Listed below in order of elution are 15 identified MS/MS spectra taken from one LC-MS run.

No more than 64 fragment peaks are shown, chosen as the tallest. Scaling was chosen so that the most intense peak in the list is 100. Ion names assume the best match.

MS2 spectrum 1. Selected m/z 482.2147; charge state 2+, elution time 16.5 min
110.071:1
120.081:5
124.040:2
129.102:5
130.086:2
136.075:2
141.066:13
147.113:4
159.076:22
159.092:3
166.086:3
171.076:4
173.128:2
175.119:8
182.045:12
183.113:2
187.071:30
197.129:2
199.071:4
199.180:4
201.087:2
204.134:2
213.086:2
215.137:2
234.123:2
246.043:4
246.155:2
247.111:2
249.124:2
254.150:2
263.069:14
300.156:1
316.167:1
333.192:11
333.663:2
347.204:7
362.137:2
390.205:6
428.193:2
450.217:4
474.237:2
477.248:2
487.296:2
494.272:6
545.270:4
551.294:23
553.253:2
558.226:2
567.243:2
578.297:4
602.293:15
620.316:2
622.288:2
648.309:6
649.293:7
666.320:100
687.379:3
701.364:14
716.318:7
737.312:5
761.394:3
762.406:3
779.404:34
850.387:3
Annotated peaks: y1 at 147.113 | y2 at 333.192 | y4 at 545.270 | y5 at 602.293 | y6 at 701.364 | b2 at 263.069 | b3 at 362.137 | y1-H2O at 129.102 | y1-NH3 at 130.086 | y2-NH3 at 316.167 | b2-CH4SO at 199.071 | b6-CH4SO at 567.243 | precursor-CH4SO²⁺ at 450.217 | imm(W) at 159.092
Sequence: DM[Oxidation]VGPDWK [0.99]
Monoisotopic mass: 962.4168 Da
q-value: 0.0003
Precursor neutral mass: 962.415 Da
Order not fixed by the main ion series: D1-M2, P5-D6

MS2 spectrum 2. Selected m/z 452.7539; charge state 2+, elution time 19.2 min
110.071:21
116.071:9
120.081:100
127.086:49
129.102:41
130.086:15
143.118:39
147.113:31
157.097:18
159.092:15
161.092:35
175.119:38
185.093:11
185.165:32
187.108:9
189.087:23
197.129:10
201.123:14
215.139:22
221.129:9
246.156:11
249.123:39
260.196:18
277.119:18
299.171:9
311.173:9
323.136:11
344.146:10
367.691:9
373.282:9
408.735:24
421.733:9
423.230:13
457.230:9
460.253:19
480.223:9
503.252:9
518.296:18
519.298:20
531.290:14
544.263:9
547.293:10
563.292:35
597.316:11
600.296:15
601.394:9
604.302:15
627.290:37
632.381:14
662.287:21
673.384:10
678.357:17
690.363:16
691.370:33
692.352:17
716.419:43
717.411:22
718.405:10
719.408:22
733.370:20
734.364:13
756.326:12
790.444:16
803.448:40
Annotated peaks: y1 at 147.113 | y2 at 260.196 | y3 at 373.282 | y5 at 601.394 | y6 at 716.419 | y7 at 803.448 | b2 at 189.087 | y1-H2O at 129.102 | y1-NH3 at 130.086 | a2 at 161.092 | DDI internal at 344.146 | DDII internal at 457.230
Sequence: TSDDIIIK [0.99]
Monoisotopic mass: 903.4913 Da
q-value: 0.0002
Precursor neutral mass: 903.493 Da
Order not fixed by the main ion series: D4-I5

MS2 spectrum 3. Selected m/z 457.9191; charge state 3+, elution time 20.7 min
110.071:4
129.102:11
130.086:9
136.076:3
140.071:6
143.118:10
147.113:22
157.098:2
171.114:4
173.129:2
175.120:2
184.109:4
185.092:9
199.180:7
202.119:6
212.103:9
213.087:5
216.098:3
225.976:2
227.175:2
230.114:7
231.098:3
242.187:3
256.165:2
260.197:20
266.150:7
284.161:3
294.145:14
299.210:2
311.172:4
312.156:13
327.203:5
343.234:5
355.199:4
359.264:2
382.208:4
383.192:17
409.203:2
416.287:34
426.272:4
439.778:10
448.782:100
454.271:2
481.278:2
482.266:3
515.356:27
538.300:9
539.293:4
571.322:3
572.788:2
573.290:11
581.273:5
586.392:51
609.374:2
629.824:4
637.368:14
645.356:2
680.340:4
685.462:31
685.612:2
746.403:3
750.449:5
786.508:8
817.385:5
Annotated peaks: y1 at 175.120 | y4 at 581.273 | y5 at 680.340 | y6 at 817.385 | y6²⁺ at 409.203 | y9²⁺ at 573.290 | y10²⁺ at 629.824 | b2 at 227.175 | a2 at 199.180 | imm(H) at 110.071 | imm(Y) at 136.076
Sequence: LISQLHVYNER [0.90]
Monoisotopic mass: 1370.7306 Da
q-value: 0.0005
Precursor neutral mass: 1370.735 Da
Order not fixed by the main ion series: S3-L5, Y8-E10

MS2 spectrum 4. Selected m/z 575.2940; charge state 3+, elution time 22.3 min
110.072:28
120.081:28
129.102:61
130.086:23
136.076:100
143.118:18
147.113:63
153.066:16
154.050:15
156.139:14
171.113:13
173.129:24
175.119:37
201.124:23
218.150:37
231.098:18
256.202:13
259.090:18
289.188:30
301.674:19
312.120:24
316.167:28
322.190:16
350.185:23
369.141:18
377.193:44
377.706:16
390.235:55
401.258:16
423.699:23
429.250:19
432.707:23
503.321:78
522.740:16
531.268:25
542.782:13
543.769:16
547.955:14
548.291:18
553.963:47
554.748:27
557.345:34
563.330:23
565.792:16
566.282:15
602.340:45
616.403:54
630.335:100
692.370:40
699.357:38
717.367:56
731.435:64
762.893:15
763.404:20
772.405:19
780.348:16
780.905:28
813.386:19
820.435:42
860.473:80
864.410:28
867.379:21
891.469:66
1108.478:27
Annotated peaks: y1 at 147.113 | y2 at 218.150 | y3 at 289.188 | y4 at 390.235 | y5 at 503.321 | y6 at 616.403 | y7 at 731.435 | y8 at 860.473 | y15²⁺ at 780.905 | b3 at 377.193 | b5 at 531.268 | b6 at 630.335 | b7 at 717.367 | b8 at 864.410 | b8²⁺ at 432.707 | b10 at 1108.478 | b10²⁺ at 554.748 | y1-H2O at 129.102 | y1-NH3 at 130.086 | y2-NH3 at 201.124 | y15-NH3²⁺ at 772.405 | b7-H2O at 699.357 | b7-H2O²⁺ at 350.185 | b8-H2O²⁺ at 423.699 | a6 at 602.340 | precursor-CH4SO³⁺ at 553.963 | imm(Y) at 136.076
Sequence: YGRPGVSM[Oxidation]EDIITAAK [0.99]
Monoisotopic mass: 1722.8611 Da
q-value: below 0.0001
Precursor neutral mass: 1722.860 Da
Order not fixed by the main ion series: G2-R3, P4-G5

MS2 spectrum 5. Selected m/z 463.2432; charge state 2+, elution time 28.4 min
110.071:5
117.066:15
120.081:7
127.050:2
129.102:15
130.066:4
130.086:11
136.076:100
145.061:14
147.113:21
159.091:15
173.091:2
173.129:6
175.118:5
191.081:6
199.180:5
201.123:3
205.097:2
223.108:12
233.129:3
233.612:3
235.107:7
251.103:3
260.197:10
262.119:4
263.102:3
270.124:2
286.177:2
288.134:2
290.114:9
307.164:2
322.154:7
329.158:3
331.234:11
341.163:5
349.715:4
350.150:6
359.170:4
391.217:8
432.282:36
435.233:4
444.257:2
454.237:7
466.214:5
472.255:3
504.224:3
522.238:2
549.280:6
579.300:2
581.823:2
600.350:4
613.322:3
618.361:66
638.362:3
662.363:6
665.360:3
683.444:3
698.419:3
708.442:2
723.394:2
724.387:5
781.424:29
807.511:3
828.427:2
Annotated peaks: y1 at 147.113 | y2 at 260.197 | y3 at 331.234 | y4 at 432.282 | y5 at 618.361 | y6 at 781.424 | y6²⁺ at 391.217 | b2 at 145.061 | y1-H2O at 129.102 | y1-NH3 at 130.086 | y5-H2O at 600.350 | b2-H2O at 127.050 | b3-H2O at 290.114 | a2 at 117.066 | precursor-H2O²⁺ at 454.237 | TA internal at 173.091 | SY-CO internal at 223.108 | SY internal at 251.103 | WT-H2O internal at 270.124 | TAL internal at 286.177 | WT internal at 288.134 | YW-CO internal at 322.154 | WTA-H2O internal at 341.163 | YW internal at 350.150 | WTA internal at 359.170 | WTAL internal at 472.255 | YWTA internal at 522.238 | imm(Y) at 136.076 | imm(W) at 159.091
Sequence: GSYWTALK [0.99]
Monoisotopic mass: 924.4705 Da
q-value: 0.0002
Precursor neutral mass: 924.472 Da
Order not fixed by the main ion series: G1-S2

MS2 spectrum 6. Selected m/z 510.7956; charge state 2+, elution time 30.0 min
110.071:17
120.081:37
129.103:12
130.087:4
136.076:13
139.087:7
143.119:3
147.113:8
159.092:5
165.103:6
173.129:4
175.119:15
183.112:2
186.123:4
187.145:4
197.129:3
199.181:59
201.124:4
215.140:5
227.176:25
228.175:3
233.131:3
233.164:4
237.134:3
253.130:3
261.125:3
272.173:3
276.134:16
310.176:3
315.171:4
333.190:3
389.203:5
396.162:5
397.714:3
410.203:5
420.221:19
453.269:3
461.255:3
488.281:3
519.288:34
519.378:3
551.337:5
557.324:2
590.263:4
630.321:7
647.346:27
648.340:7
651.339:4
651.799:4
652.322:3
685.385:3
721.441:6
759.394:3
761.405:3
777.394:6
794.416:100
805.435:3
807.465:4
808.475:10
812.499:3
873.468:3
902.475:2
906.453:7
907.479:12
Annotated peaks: y1 at 175.119 | y3 at 333.190 | y4 at 420.221 | y5 at 519.288 | y6 at 647.346 | y7 at 794.416 | y7²⁺ at 397.714 | b2 at 227.176 | y6-NH3 at 630.321 | y6-H2O²⁺ at 315.171 | y7-NH3 at 777.394 | a2 at 199.181 | FQ internal at 276.134 | imm(F) at 120.081
Sequence: IIFQVSSAR [0.99]
Monoisotopic mass: 1019.5764 Da
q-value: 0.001
Precursor neutral mass: 1019.577 Da
Order not fixed by the main ion series: S7-A8

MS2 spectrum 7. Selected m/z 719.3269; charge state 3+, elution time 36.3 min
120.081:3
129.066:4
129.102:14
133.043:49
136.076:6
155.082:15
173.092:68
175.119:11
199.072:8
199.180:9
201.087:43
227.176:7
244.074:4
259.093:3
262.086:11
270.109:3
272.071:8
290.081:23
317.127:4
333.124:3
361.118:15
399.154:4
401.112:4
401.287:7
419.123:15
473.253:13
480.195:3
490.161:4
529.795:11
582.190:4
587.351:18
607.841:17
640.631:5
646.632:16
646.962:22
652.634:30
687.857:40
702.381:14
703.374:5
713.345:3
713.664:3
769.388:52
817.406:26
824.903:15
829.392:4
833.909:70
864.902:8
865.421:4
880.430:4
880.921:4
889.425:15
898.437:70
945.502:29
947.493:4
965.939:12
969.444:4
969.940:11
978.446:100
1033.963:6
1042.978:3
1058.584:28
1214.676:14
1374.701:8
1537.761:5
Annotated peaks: y1 at 175.119 | y3 at 401.287 | y5 at 587.351 | y6 at 702.381 | y7 at 817.406 | y8 at 945.502 | y8²⁺ at 473.253 | y9 at 1058.584 | y9²⁺ at 529.795 | y11 at 1214.676 | y11²⁺ at 607.841 | y12 at 1374.701 | y12²⁺ at 687.857 | y13 at 1537.761 | y13²⁺ at 769.388 | y14²⁺ at 833.909 | y15²⁺ at 898.437 | y16²⁺ at 978.446 | y16³⁺ at 652.634 | b2 at 201.087 | b3 at 361.118 | b4 at 490.161 | y14-H2O²⁺ at 824.903 | y15-H2O²⁺ at 889.425 | y16-H2O²⁺ at 969.444 | y16-NH3²⁺ at 969.940 | y17-H2O²⁺ at 1033.963 | a2 at 173.092 | a3 at 333.124 | LL-CO internal at 199.180 | LL internal at 227.176 | EE internal at 259.093 | EC[Carbamidomethyl]-CO internal at 262.086 | EC[Carbamidomethyl]-H2O internal at 272.071 | EC[Carbamidomethyl] internal at 290.081 | C[Carbamidomethyl]GV internal at 317.127 | EC[Carbamidomethyl]E-H2O internal at 401.112 | EC[Carbamidomethyl]E internal at 419.123 | YC[Carbamidomethyl]GV internal at 480.195 | C[Carbamidomethyl]EEY internal at 582.190 | imm(C(cam)) at 133.043 | imm(Y) at 136.076
Sequence: AEC[Carbamidomethyl]EEYC[Carbamidomethyl]GVIKDDGELLR [0.99]
Monoisotopic mass: 2154.9562 Da
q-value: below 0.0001
Precursor neutral mass: 2154.959 Da
Order not fixed by the main ion series: A1-E2, G8-V9, G14-E15

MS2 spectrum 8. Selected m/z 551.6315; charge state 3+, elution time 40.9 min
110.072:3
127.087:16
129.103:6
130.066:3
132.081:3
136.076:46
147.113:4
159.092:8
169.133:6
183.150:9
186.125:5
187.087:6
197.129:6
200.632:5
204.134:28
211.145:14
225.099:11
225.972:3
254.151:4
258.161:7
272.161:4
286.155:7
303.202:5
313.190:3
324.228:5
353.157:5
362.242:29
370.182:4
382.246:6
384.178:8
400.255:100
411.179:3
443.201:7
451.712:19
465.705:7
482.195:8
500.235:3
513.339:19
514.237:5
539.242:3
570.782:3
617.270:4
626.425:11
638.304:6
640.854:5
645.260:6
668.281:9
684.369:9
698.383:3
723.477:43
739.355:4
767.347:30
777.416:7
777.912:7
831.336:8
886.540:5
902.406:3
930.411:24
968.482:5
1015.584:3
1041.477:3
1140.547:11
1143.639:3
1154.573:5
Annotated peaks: y1 at 147.113 | y2 at 204.134 | y3 at 303.202 | y4 at 400.255 | y4²⁺ at 200.632 | y5 at 513.339 | y6 at 626.425 | y7 at 723.477 | y7²⁺ at 362.242 | y8 at 886.540 | y9 at 1015.584 | y10 at 1143.639 | y11²⁺ at 640.854 | y12²⁺ at 684.369 | y13²⁺ at 777.416 | b2 at 286.155 | b5 at 638.304 | b6 at 767.347 | b6²⁺ at 384.178 | b7 at 930.411 | b7²⁺ at 465.705 | b8²⁺ at 514.237 | b9 at 1140.547 | b9²⁺ at 570.782 | y1-H2O at 129.103 | y2-H2O at 186.125 | y4-H2O at 382.246 | a2 at 258.161 | a6 at 739.355 | PV-CO internal at 169.133 | PL-CO internal at 183.150 | PV internal at 197.129 | PL internal at 211.145 | SH internal at 225.099 | PVG internal at 254.151 | PLI internal at 324.228 | SHQ internal at 353.157 | WSH internal at 411.179 | imm(H) at 110.072 | imm(Y) at 136.076 | imm(W) at 159.092 | y13²⁺+i at 777.912
Sequence: VWSHQEYPLIPVGK [0.99]
Monoisotopic mass: 1651.8722 Da
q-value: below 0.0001
Precursor neutral mass: 1651.873 Da
Order not fixed by the main ion series: none

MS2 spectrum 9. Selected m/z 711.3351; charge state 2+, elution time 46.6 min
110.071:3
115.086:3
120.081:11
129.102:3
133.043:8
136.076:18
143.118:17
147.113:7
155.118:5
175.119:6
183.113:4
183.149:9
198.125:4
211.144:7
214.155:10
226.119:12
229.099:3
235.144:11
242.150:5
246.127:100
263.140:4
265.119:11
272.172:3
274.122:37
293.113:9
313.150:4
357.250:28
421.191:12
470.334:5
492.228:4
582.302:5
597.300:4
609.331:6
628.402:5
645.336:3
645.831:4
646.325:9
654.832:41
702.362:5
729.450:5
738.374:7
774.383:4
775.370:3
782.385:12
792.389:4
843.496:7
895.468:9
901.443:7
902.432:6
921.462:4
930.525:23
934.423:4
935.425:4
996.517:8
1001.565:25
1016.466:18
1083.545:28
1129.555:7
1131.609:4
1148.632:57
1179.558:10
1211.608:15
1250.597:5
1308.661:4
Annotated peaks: y1 at 175.119 | y5 at 609.331 | y6 at 738.374 | y7 at 901.443 | y8 at 1016.466 | y9 at 1129.555 | b2 at 293.113 | a2 at 265.119 | imm(F) at 120.081 | imm(Y) at 136.076
Sequence: EYIDYEFSSLR [0.90]
Monoisotopic mass: 1420.6511 Da
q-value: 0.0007
Precursor neutral mass: 1420.656 Da
Order not fixed by the main ion series: E1-Y2, F7-L10

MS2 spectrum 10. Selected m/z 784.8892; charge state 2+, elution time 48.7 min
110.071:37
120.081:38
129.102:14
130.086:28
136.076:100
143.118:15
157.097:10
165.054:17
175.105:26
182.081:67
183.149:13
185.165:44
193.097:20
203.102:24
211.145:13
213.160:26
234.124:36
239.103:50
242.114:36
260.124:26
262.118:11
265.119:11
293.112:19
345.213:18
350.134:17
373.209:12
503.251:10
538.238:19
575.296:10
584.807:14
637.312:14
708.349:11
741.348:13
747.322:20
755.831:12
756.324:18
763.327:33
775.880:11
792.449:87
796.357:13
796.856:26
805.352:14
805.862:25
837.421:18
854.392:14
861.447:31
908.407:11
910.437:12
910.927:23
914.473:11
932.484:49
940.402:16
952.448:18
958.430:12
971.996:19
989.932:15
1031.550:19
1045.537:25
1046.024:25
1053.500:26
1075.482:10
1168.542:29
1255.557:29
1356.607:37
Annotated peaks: y4 at 575.296 | y6 at 837.421 | y7 at 952.448 | y8 at 1053.500 | y9 at 1168.542 | y10 at 1255.557 | y11 at 1356.607 | b2 at 213.160 | a2 at 185.165 | precursor-H2O²⁺ at 775.880 | imm(Y) at 136.076
Sequence: VLTSDTDYVDVWR [0.90]
Monoisotopic mass: 1567.7518 Da
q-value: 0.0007
Precursor neutral mass: 1567.764 Da
Order not fixed by the main ion series: V1-L2, Y8-V9, D10-R13

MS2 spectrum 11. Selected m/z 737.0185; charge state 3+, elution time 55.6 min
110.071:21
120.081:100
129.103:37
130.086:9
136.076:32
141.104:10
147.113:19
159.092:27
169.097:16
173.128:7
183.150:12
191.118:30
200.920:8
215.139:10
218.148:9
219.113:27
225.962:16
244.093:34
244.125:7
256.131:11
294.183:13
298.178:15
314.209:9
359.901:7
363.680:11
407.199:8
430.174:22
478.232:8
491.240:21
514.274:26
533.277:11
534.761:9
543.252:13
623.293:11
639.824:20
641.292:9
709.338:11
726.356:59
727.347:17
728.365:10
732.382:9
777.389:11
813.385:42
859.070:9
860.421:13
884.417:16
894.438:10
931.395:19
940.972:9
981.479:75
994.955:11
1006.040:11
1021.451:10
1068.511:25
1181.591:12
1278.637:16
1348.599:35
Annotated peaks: y5 at 514.274 | y7 at 726.356 | y7²⁺ at 363.680 | y8 at 813.385 | y8²⁺ at 407.199 | y9 at 884.417 | y10 at 981.479 | y10²⁺ at 491.240 | y11 at 1068.511 | y11²⁺ at 534.761 | y12 at 1181.591 | y13 at 1278.637 | y13²⁺ at 639.824 | b2 at 244.093 | b3 at 430.174 | b4 at 543.252 | b8 at 931.395 | y7-NH3 at 709.338 | AP-CO internal at 141.104 | AP internal at 169.097 | SPA internal at 256.131 | PLS internal at 298.178 | imm(W) at 159.092
Sequence: DQWLMEGAPLSPASPDGQGPR [0.99]
Monoisotopic mass: 2208.0270 Da
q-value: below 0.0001
Precursor neutral mass: 2208.034 Da
Order not fixed by the main ion series: D1-Q2, M5-A8, P15-D16, G17-R21

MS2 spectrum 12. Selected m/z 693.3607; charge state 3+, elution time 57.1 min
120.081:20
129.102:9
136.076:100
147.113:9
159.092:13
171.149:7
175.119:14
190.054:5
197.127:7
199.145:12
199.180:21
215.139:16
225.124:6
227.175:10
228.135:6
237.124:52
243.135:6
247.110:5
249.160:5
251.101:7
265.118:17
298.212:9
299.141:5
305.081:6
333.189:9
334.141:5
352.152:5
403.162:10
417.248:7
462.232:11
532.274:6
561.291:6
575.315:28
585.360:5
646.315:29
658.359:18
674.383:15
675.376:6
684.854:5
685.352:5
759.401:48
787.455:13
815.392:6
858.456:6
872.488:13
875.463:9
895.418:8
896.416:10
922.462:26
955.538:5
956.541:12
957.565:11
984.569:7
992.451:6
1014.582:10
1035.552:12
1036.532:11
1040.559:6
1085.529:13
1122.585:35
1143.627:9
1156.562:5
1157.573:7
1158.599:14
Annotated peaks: y1 at 175.119 | y3 at 333.189 | y4 at 462.232 | y5 at 575.315 | y6 at 674.383 | y8 at 875.463 | b2 at 199.145 | b3 at 298.212 | b10 at 1040.559 | a2 at 171.149 | imm(Y) at 136.076
Sequence: VVVIQGDITDYNSVLEASR [0.99]
Monoisotopic mass: 2077.0691 Da
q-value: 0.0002
Precursor neutral mass: 2077.060 Da
Order not fixed by the main ion series: I4-D10, N12-S13, A17-S18
Apparently also in the isolation window: TYSYLTPDLWK/2 at m/z 693.85, with y1 at 147.113 | b2 at 265.118 | b3 at 352.152 | y5 at 658.359 | y6 at 759.401 | y7 at 872.488 | y8 at 1035.552 | y9 at 1122.585

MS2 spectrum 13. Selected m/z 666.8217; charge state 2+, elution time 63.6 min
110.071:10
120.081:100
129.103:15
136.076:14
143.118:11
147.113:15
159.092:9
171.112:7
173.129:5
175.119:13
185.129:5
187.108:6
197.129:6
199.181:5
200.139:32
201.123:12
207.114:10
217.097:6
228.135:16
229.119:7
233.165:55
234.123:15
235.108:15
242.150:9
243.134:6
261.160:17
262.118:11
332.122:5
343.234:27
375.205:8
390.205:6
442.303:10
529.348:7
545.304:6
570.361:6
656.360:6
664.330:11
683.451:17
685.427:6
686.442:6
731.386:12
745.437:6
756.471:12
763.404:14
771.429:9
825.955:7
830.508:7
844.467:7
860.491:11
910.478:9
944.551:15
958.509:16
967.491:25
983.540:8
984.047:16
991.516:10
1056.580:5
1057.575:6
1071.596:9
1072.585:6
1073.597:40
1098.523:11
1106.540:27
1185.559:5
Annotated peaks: y1 at 147.113 | y6 at 664.330 | y7 at 763.404 | y8 at 910.478 | y9 at 967.491 | y10 at 1098.523 | y11 at 1185.559 | b2 at 235.108 | y1-H2O at 129.103 | y2-H2O at 200.139 | y2-NH3 at 201.123 | b2-H2O at 217.097 | a2 at 207.114 | imm(F) at 120.081
Sequence: FSMGFVDSMIAK [0.99]
Monoisotopic mass: 1331.6254 Da
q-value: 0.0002
Precursor neutral mass: 1331.629 Da
Order not fixed by the main ion series: D7-A11
Apparently also in the isolation window: FIENFLQVPVK/2 at m/z 667.38, with b2 at 261.160 | y3 at 343.234 | b3 at 390.205 | y4 at 442.303 | y5 at 570.361 | y7 at 830.508 | y8 at 944.551 | y9 at 1073.597

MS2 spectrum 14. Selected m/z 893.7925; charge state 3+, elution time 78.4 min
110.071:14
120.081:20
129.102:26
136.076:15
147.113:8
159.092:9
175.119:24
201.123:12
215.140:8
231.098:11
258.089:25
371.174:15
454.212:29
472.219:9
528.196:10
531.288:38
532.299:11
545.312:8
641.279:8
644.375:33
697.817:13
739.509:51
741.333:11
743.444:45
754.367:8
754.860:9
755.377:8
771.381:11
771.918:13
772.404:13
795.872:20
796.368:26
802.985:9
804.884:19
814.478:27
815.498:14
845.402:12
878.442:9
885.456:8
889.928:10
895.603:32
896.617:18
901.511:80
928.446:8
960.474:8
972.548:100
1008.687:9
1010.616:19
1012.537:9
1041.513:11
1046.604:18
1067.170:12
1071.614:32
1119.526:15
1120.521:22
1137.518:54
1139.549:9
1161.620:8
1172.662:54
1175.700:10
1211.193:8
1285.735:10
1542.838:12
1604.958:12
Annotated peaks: y1 at 175.119 | y5 at 531.288 | y6 at 644.375 | y7 at 743.444 | y8 at 814.478 | y9 at 901.511 | y10 at 972.548 | y11 at 1071.614 | y12 at 1172.662 | y13 at 1285.735 | y15 at 1542.838 | y15²⁺ at 771.918 | b10 at 1137.518 | b12²⁺ at 697.817 | b13²⁺ at 754.367 | b14²⁺ at 804.884 | b16²⁺ at 889.928 | y17-NH3²⁺ at 878.442 | b10-H2O at 1119.526 | b10-NH3 at 1120.521 | b14-H2O²⁺ at 795.872 | b14-NH3²⁺ at 796.368 | b15-H2O²⁺ at 845.402 | TV internal at 201.123 | LT internal at 215.140 | TE internal at 231.098 | PC[Carbamidomethyl] internal at 258.089 | PC[Carbamidomethyl]I internal at 371.174 | PC[Carbamidomethyl]IT internal at 472.219 | imm(H) at 110.071
Sequence: QTHPGLC[Carbamidomethyl]LTEPC[Carbamidomethyl]ITVASAVIGALDR [0.90]
Monoisotopic mass: 2678.3520 Da
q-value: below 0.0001
Precursor neutral mass: 2678.356 Da
Order not fixed by the main ion series: Q1-E10, P11-C12, G21-D24

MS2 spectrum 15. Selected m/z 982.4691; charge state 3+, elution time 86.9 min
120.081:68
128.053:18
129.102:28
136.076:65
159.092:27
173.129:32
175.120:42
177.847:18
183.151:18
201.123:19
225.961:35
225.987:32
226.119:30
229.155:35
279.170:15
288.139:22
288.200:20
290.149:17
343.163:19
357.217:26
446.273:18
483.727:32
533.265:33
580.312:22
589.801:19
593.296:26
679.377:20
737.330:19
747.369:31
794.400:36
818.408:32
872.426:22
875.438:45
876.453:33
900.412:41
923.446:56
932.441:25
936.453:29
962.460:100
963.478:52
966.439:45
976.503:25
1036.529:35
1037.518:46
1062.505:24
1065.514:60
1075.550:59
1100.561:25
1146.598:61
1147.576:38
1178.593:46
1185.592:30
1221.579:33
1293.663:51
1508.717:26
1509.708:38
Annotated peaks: y1 at 175.120 | y2 at 288.200 | y4 at 446.273 | y6 at 747.369 | y7 at 818.408 | y8 at 875.438 | y9 at 962.460 | y10 at 1075.550 | y11 at 1146.598 | y12 at 1293.663 | b9 at 966.439 | b9²⁺ at 483.727 | b10 at 1065.514 | b10²⁺ at 533.265 | b11 at 1178.593 | b11²⁺ at 589.801 | b17²⁺ at 900.412 | y18-NH3²⁺ at 932.441 | a10 at 1037.518 | IS-CO internal at 173.129 | IS internal at 201.123 | imm(F) at 120.081 | imm(W) at 159.092
Sequence: GHSHFVSDVVISSDGQFALSGAWDGTLR [0.90]
Monoisotopic mass: 2944.4104 Da
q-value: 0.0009
Precursor neutral mass: 2944.385 Da
Order not fixed by the main ion series: G1-V9, S12-Q16, W23-D24, G25-T26

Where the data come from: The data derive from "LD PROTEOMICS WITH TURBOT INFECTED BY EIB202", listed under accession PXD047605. Derived from Scophthalmus maximus. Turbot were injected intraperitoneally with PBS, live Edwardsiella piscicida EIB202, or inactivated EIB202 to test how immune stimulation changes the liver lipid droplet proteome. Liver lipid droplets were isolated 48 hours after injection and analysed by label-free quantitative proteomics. The sample: material: liver lipid droplets; time: 48 hours post-injection; treatment: PBS injection (control). Digestion of the proteins employed trypsin. Measured on Q Exactive HF (HCD).